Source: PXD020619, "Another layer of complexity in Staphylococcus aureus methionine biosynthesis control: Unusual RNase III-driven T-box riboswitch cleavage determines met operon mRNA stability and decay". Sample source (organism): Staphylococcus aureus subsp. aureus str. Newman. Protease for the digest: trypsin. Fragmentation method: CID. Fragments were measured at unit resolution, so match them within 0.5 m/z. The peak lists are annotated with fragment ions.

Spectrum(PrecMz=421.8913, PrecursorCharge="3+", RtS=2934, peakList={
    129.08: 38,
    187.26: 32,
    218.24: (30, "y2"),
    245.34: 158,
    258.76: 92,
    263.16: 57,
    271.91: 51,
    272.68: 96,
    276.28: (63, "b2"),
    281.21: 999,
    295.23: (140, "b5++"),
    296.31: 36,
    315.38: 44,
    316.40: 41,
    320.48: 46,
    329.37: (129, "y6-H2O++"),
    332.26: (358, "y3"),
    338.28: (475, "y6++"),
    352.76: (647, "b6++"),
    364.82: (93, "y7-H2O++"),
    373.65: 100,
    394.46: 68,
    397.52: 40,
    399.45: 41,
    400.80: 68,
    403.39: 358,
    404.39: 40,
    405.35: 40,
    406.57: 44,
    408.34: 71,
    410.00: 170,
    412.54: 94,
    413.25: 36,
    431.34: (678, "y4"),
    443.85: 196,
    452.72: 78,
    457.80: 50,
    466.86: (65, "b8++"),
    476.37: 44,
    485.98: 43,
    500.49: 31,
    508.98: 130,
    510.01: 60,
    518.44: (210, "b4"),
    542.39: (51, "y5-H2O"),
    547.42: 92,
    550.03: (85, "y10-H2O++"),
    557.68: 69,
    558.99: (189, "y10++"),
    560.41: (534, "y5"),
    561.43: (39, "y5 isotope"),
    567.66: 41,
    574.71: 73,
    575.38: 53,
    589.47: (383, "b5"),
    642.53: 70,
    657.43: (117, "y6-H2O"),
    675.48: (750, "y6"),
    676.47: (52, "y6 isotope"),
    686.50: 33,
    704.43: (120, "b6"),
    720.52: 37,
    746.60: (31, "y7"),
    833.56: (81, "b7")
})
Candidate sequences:
1) FKEIADEVNAK, firm
Mods: none
Chemical formula: C56H90N14O19
Theoretical neutral mass: 1262.6507 Da
Error: +1.1 ppm
Protein: Serine hydroxymethyltransferase (glyA, A6QIV7)
Taxon: Staphylococcus aureus
Precursor neutral mass: 1262.652 Da
Order not fixed by the main ion series: E3-I4, A10-K11